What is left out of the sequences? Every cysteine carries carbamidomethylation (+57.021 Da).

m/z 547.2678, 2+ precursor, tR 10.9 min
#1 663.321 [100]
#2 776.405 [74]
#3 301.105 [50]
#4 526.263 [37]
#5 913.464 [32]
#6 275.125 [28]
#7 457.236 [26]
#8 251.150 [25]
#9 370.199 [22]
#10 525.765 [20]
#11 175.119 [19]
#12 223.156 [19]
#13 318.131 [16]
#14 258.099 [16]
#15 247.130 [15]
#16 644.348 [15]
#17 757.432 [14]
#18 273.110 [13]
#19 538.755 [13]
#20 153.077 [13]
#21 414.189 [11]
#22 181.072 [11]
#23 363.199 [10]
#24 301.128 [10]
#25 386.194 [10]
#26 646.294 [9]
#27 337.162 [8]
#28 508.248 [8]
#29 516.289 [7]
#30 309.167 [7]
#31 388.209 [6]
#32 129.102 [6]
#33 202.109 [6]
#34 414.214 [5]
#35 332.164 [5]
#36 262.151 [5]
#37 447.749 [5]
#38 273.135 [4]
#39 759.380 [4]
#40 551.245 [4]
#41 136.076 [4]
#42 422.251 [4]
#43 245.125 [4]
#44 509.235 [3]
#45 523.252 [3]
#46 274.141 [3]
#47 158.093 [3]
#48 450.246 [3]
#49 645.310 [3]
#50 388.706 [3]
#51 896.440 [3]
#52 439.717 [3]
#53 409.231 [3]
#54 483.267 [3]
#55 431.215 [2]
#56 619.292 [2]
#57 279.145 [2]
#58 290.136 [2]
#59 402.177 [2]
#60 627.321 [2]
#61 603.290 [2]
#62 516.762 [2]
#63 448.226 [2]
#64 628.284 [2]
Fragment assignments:
| m/z | ion |
|---|---|
| 136.076 | immonium Y |
| 153.077 | a1 |
| 158.093 | y1-NH3 |
| 175.119 | y1 |
| 181.072 | b1 |
| 223.156 | internal HL-CO |
| 245.125 | y2-NH3 |
| 251.150 | internal HL |
| 262.151 | y2 |
| 273.135 | internal HY-CO |
| 290.136 | a2 |
| 301.128 | internal HY |
| 318.131 | b2 |
| 332.164 | y5++ |
| 363.199 | y3 |
| 388.209 | internal HLH |
| 388.706 | y6++ |
| 402.177 | internal HYT |
| 414.214 | internal LHY |
| 431.215 | b3 |
| 448.226 | y7-H2O++ |
| 457.236 | y7++ |
| 508.248 | y4-H2O |
| 509.235 | y4-NH3 |
| 526.263 | y4 |
| 538.755 | precursor-NH3++ |
| 645.310 | y5-H2O |
| 646.294 | y5-NH3 |
| 663.321 | y5 |
| 759.380 | y6-NH3 |
| 776.405 | y6 |
| 896.440 | y7-NH3 |
| 913.464 | y7 |
Sequence: [Carbamyl]-HHLHYTSR, probability 0.99
Mods: carbamylation on the N-terminus; Theoretical neutral mass: 1092.5213 Da; Mass error: -0.3 ppm; Intensity explained: 62%; Cleavages seen: 7 of 7; Protein: Unconventional myosin-Ig (MYO1G, B0I1T2); Protein's organism: Homo sapiens; Order taken from the database: none

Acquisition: The sample material stems from Homo sapiens. Recorded for this sample: clinical group: histologically normal; time: adult; material: natural killer cells; extract: basic reversed-phase peptide fractionation; method: basic reversed-phase fractionation, LTQ Orbitrap Elite; fraction: 21. Proteins were proteolysed with trypsin. Ion dissociation was performed by HCD.